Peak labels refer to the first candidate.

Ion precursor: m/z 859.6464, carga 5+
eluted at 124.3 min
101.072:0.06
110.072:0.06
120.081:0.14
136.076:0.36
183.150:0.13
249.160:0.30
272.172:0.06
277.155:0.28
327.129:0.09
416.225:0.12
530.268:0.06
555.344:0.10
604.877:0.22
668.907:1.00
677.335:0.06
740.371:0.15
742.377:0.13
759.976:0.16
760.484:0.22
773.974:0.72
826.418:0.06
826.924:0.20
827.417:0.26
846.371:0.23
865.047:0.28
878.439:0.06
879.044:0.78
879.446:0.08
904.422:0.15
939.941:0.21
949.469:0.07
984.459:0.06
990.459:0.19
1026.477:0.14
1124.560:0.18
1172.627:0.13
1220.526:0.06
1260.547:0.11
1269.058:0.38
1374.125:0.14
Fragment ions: y(2) +PR (272.172), y(10) (1124.560), y(16)++ (904.422), y(17)++ +A (939.941), y(18)++ +T (990.459), y(22)++ (1220.526), y(23)++ +P (1269.058), y(23)+++ (846.371), y(25)++ +PL (1374.125), b(10)++ (555.344), b(11)++ +V (604.877), b(12)++ +Q (668.907), b(14)++ +PL (773.974), b(16)++ +PL (879.044), y(23)-NH3++ (1260.547), int(PND) (327.129), imm(Q) (101.072), imm(H) (110.072)
What it could be:
- LRLPVRVTSSVQPLPLPNDC[Carbamidomethyl]ATAGTEC[Carbamidomethyl]HVSGWGITNHPR isolated at M+1 (good)
Mods: carbamidomethylation on C20 and carbamidomethylation on C27 | Share of listed intensity explained: 58% | From protein: Kallikrein-12 (KLK12, Q9UKR0) | Protein's organism: Homo sapiens

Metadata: The sample was taken from Homo sapiens. Sample details: material: stimulated saliva; extract: LysC and trypsin digest; method: nano-LC C18 reversed phase, Q Exactive HF, top12 DDA HCD. Proteolysis was carried out with trypsin. Precursors were fragmented using HCD.